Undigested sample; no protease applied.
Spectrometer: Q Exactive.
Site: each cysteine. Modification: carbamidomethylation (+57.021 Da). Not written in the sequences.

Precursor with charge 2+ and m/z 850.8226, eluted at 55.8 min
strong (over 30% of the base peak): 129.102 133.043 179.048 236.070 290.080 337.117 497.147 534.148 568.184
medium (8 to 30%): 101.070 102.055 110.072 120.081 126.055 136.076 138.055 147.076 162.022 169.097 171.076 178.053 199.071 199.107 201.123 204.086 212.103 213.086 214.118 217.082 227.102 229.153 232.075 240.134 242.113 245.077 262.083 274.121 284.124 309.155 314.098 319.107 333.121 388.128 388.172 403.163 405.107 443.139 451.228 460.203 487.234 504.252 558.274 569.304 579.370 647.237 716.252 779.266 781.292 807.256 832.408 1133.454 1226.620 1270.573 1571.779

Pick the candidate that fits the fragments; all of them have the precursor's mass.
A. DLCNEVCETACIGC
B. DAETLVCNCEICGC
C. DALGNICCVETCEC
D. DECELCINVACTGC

Option D: DECELCINVACTGC.

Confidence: 99%
Peak assignments: 102.055 is immonium E, 133.043 is immonium C(cam), 179.048 is y1, 214.118 is internal NV, 217.082 is a2, 232.075 is internal AC, 236.070 is y2, 245.077 is b2, 262.083 is internal CT, 274.121 is internal LC, 290.080 is internal EC, 319.107 is y3-18, 333.121 is internal ACT, 337.117 is y3, 403.163 is internal CEL, 405.107 is b3, 487.234 is internal CINV, 497.147 is y4, 534.148 is b4, 568.184 is y5, 647.237 is b5, 779.266 is a6, 781.292 is y7, 807.256 is b6, 1133.454 is b9